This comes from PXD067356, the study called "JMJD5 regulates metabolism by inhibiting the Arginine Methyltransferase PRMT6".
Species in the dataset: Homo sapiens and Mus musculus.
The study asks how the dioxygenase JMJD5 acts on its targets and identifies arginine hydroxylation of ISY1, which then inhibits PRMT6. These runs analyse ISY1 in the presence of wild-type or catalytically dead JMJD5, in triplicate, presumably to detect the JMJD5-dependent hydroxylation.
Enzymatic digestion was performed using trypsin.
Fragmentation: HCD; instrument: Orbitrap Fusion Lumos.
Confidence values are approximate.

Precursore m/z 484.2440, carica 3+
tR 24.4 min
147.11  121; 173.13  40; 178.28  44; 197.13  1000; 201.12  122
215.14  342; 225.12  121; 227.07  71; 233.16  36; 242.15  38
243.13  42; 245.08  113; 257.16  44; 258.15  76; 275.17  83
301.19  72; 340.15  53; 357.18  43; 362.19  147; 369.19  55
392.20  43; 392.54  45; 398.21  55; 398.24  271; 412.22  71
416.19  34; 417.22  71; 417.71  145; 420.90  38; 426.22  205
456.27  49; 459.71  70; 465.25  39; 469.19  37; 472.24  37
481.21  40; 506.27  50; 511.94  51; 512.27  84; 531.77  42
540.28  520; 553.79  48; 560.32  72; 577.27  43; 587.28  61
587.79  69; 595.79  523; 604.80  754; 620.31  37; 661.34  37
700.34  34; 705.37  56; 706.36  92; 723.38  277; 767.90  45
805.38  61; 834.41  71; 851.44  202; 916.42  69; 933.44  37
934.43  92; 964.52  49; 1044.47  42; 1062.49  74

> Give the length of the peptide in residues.
Number of residues: 11.

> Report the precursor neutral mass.
Neutral mass = 3 × (m/z − 1.00728) = 1449.710 Da.

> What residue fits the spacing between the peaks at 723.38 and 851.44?
Gap 128.06: glutamine (Q), residue mass 128.06.

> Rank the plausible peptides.
1) EIEDLQYREQK - 99%

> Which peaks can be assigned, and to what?
147.11 -> y1, 215.14 -> a2, 225.12 -> b2-H2O, 227.07 -> int. ED-H2O, 242.15 -> int. LQ, 243.13 -> b2, 245.08 -> int. ED, 257.16 -> y2-H2O, 258.15 -> y2-NH3, 275.17 -> y2, 357.18 -> int. DLQ, 362.19 -> y5(2+), 417.22 -> y6-H2O(2+), 417.71 -> y6-NH3(2+), 426.22 -> y6(2+), 469.19 -> b4-H2O, 531.77 -> y8-NH3(2+), 540.28 -> y8(2+), 560.32 -> y4, 577.27 -> int. QYRE, 595.79 -> y9-H2O(2+), 604.80 -> y9(2+), 661.34 -> y10(2+), 705.37 -> y5-H2O, 723.38 -> y5, 834.41 -> y6-NH3, 851.44 -> y6, 964.52 -> y7

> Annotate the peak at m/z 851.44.
You are looking at y6 at m/z 851.44, which corresponds to the last 6 residues (QYREQK), charge 1+.

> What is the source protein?
RPA-related protein RADX (RADX, Q6NSI4, Homo sapiens), residues 538 to 548.

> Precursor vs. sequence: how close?
The m/z calculates to 484.2439, so the error is +0.1 ppm.